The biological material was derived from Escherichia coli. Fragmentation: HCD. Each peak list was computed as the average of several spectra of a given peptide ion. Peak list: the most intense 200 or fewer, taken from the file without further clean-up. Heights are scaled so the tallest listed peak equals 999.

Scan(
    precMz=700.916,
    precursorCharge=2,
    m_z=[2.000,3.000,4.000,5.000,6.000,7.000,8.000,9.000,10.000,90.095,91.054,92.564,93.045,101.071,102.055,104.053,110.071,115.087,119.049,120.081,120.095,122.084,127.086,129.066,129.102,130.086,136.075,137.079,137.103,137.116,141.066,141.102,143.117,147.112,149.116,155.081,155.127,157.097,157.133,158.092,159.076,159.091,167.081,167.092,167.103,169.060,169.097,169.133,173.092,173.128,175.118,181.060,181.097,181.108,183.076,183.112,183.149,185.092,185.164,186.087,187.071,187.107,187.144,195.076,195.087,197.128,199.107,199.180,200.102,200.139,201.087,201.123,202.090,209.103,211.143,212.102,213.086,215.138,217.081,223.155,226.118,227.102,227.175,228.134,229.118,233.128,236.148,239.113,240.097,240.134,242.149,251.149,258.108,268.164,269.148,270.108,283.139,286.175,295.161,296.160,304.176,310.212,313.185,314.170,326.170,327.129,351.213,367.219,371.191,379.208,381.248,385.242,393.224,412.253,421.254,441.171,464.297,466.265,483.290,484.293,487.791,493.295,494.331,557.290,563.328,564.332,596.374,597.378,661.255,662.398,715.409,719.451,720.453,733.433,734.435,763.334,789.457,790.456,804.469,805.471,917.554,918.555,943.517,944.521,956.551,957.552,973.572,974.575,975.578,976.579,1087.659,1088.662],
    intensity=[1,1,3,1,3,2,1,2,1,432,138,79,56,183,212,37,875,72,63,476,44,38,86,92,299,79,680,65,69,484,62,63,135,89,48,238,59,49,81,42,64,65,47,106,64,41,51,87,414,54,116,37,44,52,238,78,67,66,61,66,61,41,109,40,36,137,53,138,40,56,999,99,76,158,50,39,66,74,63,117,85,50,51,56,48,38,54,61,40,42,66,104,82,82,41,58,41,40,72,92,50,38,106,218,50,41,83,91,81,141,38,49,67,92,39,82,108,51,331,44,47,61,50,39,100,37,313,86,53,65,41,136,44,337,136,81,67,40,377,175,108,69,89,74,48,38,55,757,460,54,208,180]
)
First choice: EALIGLAHIAVQR(+10)
Reliability: 0.99
Alternatives: none close
Modified residues: a heavy SILAC label on R13 | Chemical formula: C56[13C]6H107N15[15N]4O17 | Calculated monoisotopic mass: 1399.8175 Da | Share of listed intensity explained: 49% | Backbone bonds with an ion: 10 of 12 | Protein: Octaprenyl diphosphate synthase (ispB, P0AD57) | Taxon: Escherichia coli
What each peak is:
101.07	imm. Q
102.06	a(1)
110.07	imm. H
173.09	a(2)
181.11	int. AH-CO
183.08	b(2)-H2O
199.18	int. LI-CO
200.14	int. VQ-CO
201.09	b(2)
202.09	b(2) 13C
209.10	int. AH
223.16	int. HI-CO
227.18	int. LI
228.13	int. VQ
242.15	int. GLA
251.15	int. HI
286.18	a(3)
296.16	b(3)-H2O
313.19	y(2)
314.17	b(3)
367.22	y(6)++
379.21	int. GLAH
393.22	int. AHIA
412.25	y(3)
421.25	int. HIAV
466.27	b(5)-H2O
483.29	y(4)
484.29	y(4) 13C
487.79	y(9)++
596.37	y(5)
597.38	y(5) 13C
733.43	y(6)
734.44	y(6) 13C
804.47	y(7)
805.47	y(7) 13C
917.55	y(8)
918.56	y(8) 13C
974.58	y(9)
975.58	y(9) 13C
976.58	y(9) 13C2
1087.66	y(10)
1088.66	y(10) 13C